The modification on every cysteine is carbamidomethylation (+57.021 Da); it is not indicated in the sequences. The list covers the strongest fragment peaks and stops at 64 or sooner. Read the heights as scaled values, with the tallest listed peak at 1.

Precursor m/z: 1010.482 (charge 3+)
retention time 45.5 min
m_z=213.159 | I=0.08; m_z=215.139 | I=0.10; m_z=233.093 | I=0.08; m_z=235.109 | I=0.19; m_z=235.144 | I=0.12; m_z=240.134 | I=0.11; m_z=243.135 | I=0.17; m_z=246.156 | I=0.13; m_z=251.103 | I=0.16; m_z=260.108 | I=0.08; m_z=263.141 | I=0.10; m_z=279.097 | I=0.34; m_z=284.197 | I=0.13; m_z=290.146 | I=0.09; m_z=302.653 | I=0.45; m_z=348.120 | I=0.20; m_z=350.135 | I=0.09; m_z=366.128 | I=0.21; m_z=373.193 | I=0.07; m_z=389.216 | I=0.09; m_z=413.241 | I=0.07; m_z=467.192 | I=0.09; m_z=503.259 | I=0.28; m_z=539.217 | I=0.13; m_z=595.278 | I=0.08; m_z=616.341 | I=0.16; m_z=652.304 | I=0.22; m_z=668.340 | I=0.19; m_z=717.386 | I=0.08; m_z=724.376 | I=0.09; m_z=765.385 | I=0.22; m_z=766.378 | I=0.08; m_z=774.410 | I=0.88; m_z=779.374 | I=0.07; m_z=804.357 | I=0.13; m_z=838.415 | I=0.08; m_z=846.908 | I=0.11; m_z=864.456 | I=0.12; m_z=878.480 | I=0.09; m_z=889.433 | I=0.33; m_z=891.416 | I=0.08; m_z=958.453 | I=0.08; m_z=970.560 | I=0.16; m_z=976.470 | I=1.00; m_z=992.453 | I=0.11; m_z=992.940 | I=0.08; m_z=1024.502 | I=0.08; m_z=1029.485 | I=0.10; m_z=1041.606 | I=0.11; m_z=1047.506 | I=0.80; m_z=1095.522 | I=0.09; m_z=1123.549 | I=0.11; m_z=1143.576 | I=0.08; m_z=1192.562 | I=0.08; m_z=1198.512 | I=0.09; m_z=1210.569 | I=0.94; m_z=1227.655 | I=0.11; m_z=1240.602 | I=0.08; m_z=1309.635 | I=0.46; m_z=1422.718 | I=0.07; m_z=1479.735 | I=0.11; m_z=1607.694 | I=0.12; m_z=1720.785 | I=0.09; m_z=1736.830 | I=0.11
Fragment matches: 290.146 (y2 +DR), 389.216 (y3 +V), 503.259 (y4 +N), 616.341 (y5 +I), 717.386 (y6 +T), 774.410 (y7 +G), 889.433 (y8 +D), 976.470 (y9 +S), 1047.506 (y10 +A), 1210.569 (y11 +Y), 1309.635 (y12 +V), 1422.718 (y13 +I), 1479.735 (y14 +G), 1736.830 (y17 +GAE), 1143.576 (y22^2), 279.097 (b2 +YD), 366.128 (b3 +S), 1607.694 (b15), 804.357 (b15^2), 1720.785 (b16 +I), 958.453 (y9-H2O), 1029.485 (y10-H2O), 1192.562 (y11-H2O), 348.120 (b3-H2O), 251.103 (a2), 213.159 (int VI), 215.139 (int TI), 235.109 (int SF), 260.108 (int CV), 350.135 (int DSF)
Best hit: YDSFACVILSHGAEGIVYASDGTINVDR
Estimated probability: 0.99
Formula: C132H201N35O45S
Monoisotopic mass: 3028.4237 Da
Explained intensity: 65%
Cleavages seen: 17 of 27
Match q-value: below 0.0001
Protein match: Caspase 3 apoptosis cysteine peptidase (EmuJ_000462900, A0A068Y2Q6)
Protein positions: 166-193
Taxon: Echinococcus multilocularis
Residues the ladder does not order: Y1-D2, F4-C6, V7-H11, G12-E14, D27-R28

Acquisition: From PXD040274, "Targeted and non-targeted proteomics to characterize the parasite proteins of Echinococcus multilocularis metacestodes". This sample is of Echinococcus multilocularis origin. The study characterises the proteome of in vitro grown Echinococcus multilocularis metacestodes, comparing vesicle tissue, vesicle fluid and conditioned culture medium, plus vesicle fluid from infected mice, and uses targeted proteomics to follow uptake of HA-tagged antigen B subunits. The sample: material: metacestode vesicle tissue; method: nanoLC C18, Q Exactive, data-dependent label-free. Cleaved with trypsin. Precursor fragmentation: HCD.